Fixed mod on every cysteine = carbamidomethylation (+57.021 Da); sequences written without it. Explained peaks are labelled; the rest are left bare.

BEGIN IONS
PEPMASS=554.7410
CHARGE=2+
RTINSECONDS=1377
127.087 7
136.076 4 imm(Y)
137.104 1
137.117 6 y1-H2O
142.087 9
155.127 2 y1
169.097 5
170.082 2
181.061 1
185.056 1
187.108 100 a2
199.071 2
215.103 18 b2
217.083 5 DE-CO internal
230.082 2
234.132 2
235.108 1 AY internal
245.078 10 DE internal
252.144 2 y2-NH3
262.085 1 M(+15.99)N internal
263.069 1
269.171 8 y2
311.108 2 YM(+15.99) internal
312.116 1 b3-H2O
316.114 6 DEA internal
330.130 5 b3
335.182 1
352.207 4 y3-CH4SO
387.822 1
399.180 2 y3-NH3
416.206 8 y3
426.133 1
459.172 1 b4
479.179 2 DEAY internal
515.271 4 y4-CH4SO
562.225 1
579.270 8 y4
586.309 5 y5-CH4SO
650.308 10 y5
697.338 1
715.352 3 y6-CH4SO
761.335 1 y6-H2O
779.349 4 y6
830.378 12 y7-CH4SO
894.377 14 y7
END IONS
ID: DVDEAYM(+15.99)NK(+8.01)
Estimated confidence: confident
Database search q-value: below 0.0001
Source protein: Keratin, type II cytoskeletal 8 (KRT8, P05787)
Protein positions: 199-207
Measured neutral mass: 1107.467 Da
Order taken from the database: D1-V2

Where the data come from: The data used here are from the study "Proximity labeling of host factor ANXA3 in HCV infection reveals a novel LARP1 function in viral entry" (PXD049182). The digestion used trypsin. Instrument = Q Exactive; fragmentation = HCD.